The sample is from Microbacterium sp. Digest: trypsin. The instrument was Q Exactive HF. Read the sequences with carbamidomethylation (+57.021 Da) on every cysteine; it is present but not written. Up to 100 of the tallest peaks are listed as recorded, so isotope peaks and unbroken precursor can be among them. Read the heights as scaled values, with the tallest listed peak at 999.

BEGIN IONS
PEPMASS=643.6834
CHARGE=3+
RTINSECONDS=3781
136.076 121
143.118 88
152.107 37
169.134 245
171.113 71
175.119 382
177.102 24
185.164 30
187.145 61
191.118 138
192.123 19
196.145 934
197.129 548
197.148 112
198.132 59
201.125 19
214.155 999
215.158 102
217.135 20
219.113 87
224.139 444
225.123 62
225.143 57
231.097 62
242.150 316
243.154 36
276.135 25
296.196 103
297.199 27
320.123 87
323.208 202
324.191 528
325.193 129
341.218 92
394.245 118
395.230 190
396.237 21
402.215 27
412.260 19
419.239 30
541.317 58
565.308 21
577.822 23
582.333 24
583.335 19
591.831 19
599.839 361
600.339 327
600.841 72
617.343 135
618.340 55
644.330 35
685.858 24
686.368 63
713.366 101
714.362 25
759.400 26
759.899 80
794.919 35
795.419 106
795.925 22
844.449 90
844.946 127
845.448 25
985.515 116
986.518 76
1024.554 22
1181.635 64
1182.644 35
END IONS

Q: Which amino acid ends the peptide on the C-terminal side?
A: Arginine, i.e. R.

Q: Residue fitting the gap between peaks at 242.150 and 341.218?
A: Spacing 99.068 -> valine (V), residue mass 99.068.

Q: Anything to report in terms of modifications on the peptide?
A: None.

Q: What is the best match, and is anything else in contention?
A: QIVAFGDPVTQRPTPFR - firm

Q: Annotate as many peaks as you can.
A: a2+ 214.155, internal-PV 197.129, b3-NH3+ 324.191, b2-H2O+ 224.139, y1+ 175.119, y10++ 599.839, y10++ M+1 600.339, b2+ 242.150, internal-PV-CO 169.134, b3-H2O+ 323.208, b4-NH3+ 395.230, internal-AF-CO 191.118, y5+ 617.343, b3-NH3+ M+1 325.193, y15++ M+1 844.946, b4-H2O+ 394.245, y8-NH3+ 985.515, b15-H2O++ 795.419, a2+ M+1 215.158, b7-H2O+ 713.366, b3+ 341.218, y15++ 844.449, internal-VA-CO 143.118, internal-AF 219.113, internal-FGD 320.123, y8-NH3+ M+1 986.518, y10++ M+2 600.841, internal-VA 171.113, y10-NH3+ 1181.635, b2-NH3+ 225.123, internal-PV M+1 198.132, b5-H2O+ 541.317, b2-H2O+ M+1 225.143, b2+ M+1 243.154, y14++ 794.919, y10-NH3+ M+1 1182.644, y3+ 419.239, y3-NH3+ 402.215, y13++ 759.400, y15++ M+2 845.448, internal-AFG 276.135, y12++ 685.858, internal-PVTQR 582.333, b15-H2O++ M+1 795.925, b4-NH3+ M+1 396.237, internal-PVTQR M+1 583.335, internal-VT 201.125, b4+ 412.260, internal-AF-CO M+1 192.123

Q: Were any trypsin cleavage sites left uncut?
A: None.

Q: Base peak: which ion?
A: Peak m/z 214.155 -> a2+: the first 2 residues (QI), charge 1+, minus CO.

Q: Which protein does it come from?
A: AAA family ATPase (MLI01_05910, A0A4Y4B258, Microbacterium maritypicum), residues 852 to 868; number of other genes with the same peptide: 3.